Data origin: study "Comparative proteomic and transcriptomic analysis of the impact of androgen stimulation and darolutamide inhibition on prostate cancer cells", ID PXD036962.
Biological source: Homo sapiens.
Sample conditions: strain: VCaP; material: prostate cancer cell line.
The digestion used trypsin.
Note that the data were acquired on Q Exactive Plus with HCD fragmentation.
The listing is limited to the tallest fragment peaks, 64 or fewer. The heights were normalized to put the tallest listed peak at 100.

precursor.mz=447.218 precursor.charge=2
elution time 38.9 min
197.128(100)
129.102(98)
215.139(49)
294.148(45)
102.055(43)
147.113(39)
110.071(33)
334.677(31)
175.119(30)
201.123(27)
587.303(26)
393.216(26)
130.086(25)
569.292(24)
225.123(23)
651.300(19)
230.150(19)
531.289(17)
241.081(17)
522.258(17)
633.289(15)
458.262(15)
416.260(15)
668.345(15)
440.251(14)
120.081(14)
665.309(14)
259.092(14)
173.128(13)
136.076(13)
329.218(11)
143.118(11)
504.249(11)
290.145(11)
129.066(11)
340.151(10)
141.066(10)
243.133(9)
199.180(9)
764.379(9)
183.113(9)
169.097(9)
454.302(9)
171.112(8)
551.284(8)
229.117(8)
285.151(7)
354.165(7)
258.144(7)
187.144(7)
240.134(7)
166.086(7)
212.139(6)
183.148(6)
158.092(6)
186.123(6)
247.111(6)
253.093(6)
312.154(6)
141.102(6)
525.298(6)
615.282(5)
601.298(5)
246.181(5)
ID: ELEEVM(+15.99)K [99%]
Modifications: oxidation on M6; Calculated monoisotopic mass: 892.4212 Da; Bonds covered: 6 of 6; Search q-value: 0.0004; Observed mass: 892.421 Da; Order not fixed by the main ion series: none
Annotated peaks: y1 147.11; y2 294.15; y3 393.22; y4 522.26; y5 651.30; y6 764.38; b2 243.13; y1-18 129.10; y1-17 130.09; y2-64 230.15; y3-64 329.22; y4-64 458.26; y4-18 504.25; y5-64 587.30; y5-18 633.29; b2-18 225.12; b3-18 354.17; a1 102.06; a2 215.14